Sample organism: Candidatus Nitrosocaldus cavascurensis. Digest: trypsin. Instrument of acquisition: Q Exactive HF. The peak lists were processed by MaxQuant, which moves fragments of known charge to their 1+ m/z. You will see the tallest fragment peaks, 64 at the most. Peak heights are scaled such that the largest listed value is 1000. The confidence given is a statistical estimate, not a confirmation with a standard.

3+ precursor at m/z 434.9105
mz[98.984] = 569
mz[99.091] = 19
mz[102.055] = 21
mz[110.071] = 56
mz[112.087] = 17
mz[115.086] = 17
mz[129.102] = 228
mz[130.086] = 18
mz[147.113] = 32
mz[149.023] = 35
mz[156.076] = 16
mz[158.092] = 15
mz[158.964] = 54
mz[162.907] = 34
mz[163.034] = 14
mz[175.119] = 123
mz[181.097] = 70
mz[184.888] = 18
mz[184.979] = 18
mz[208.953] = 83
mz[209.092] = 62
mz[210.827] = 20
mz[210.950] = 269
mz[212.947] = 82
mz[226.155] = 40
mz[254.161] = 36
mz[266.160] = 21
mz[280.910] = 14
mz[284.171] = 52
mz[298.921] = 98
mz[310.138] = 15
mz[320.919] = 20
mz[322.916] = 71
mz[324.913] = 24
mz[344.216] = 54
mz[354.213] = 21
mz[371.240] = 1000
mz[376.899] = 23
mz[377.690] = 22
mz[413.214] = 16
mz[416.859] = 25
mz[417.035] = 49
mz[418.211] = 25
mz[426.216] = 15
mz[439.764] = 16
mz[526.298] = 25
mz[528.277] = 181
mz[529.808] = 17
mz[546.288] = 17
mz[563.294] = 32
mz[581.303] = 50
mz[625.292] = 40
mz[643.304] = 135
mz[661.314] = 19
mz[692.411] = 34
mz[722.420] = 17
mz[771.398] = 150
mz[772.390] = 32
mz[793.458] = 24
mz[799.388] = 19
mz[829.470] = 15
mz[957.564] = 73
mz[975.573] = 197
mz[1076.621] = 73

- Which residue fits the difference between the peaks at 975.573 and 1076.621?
  The interval measures 101.048 and matches threonine (T), residue mass 101.048.

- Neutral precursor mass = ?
  Neutral mass = 3 × (m/z − 1.00728) = 1301.710 Da.

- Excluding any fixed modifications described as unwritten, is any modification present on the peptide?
  No, none to report.

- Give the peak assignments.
  102.055 [a1+], 110.071 [immonium H], 112.087 [immonium R-NH3], 129.102 [y1-H2O+], 130.086 [y1-NH3+], 147.113 [y1+], 209.092 [b2-H2O+], 266.160 [y2-H2O+], 284.171 [y2+], 310.138 [b3-H2O+], 413.214 [y3+], 439.764 [y7++], 526.298 [y4+], 529.808 [y9-H2O++], 563.294 [b5-H2O+], 581.303 [b5+], 722.420 [y6+], 957.564 [y8-H2O+], 975.573 [y8+], 1076.621 [y9+]

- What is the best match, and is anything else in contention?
  EPTPRPVIEHK, 99%

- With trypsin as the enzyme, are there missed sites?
  No missed sites.

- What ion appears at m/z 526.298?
  The signal at m/z 526.298 is annotated y4+: the last 4 residues (IEHK), charge 1+.

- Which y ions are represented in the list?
  y1, y2, y3, y4, y6, y7, y8 and y9.